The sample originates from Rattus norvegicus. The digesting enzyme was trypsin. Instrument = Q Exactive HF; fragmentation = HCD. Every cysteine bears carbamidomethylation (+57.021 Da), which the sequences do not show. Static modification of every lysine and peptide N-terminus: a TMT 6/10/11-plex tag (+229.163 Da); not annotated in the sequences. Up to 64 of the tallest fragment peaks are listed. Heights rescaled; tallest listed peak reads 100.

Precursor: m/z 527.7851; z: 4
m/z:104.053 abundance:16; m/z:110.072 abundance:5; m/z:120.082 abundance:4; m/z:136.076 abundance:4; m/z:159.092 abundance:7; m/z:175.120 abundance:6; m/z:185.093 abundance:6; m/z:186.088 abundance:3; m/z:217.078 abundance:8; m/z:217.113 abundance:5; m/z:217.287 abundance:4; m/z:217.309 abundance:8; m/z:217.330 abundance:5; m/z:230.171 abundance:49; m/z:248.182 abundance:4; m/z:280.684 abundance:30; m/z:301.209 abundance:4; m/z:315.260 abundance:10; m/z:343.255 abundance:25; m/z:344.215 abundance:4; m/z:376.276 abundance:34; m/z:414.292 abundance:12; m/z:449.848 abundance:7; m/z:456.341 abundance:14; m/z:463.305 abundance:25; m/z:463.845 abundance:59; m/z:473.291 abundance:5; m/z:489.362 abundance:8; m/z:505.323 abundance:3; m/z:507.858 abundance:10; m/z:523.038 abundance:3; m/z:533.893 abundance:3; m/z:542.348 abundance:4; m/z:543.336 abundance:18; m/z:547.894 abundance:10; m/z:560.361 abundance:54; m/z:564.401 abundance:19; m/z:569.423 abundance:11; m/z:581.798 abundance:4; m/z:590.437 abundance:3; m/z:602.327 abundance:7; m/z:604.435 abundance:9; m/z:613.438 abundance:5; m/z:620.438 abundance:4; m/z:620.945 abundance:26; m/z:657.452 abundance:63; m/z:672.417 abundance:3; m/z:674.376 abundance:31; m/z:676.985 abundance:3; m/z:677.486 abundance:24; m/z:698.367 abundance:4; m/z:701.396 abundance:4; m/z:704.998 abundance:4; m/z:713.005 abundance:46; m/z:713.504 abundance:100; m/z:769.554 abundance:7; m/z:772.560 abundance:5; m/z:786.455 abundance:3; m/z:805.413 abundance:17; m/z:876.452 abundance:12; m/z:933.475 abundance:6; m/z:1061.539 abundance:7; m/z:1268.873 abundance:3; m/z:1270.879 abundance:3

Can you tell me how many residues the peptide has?
16 residues in total.

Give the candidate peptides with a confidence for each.
ALEMMAGQTTDAVPSK
P(correct): 99%
Other contenders: none in contention

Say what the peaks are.
376.28 = y(1)+ | 463.31 = y(2)+ | 560.36 = y(3)+ | 280.68 = y(3)++ | 301.21 = b(1)+ | 414.29 = b(2)+ | 543.34 = b(3)+ | 674.38 = b(4)+ | 805.41 = b(5)+ | 876.45 = b(6)+ | 933.48 = b(7)+ | 1061.54 = b(8)+ | 542.35 = y(3)-H2O+ | 104.05 = immonium M | 230.17 = whole tag

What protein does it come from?
Microtubule-associated protein 4 (Map4, Q5M7W5), residues 240 to 255.